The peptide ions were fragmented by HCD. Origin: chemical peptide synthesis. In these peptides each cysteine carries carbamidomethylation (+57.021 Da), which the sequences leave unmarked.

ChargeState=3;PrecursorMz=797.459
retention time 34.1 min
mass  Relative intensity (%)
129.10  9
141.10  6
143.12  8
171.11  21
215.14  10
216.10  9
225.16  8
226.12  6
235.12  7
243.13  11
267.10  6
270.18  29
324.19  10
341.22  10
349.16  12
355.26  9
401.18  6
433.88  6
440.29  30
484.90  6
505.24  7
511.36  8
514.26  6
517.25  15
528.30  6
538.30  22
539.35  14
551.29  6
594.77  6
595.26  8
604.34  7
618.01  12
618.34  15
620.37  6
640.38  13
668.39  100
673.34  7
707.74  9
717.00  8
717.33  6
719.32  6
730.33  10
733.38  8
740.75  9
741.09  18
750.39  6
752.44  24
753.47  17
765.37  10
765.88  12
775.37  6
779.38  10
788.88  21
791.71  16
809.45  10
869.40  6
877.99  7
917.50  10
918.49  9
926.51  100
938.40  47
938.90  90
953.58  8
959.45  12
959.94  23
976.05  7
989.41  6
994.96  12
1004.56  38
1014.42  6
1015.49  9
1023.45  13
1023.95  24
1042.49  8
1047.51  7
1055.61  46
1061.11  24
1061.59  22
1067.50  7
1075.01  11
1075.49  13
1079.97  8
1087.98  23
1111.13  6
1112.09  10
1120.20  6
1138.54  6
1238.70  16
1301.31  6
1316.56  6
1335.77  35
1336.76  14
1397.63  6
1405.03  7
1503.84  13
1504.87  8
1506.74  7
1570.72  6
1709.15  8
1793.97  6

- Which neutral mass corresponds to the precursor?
  With 1.00728 as the proton mass, (m/z − 1.00728) × 3 = 2389.355 Da.

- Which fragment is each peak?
  640.38 (y5) | 753.47 (y6) | 953.58 (y8) | 1238.70 (y11) | 1335.77 (y12) | 668.39 (y12++) | 1503.84 (y14) | 752.44 (y14++) | 809.45 (y15++) | 877.99 (y16++) | 926.51 (y17++) | 976.05 (y18++) | 1004.56 (y19++) | 1061.11 (y20++) | 171.11 (b2) | 270.18 (b3) | 440.29 (b5) | 539.35 (b6) | 1055.61 (b11) | 528.30 (b11++) | 129.10 (y1-H2O) | 917.50 (y17-H2O++) | 143.12 (a2) | 511.36 (a6) | 341.22 (int AVLG) | 349.16 (int PHN) | 517.25 (int PHNPA)

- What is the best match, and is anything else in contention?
  VAVLGVPHNPAPPTSTVIHIRSK (prob. 99%)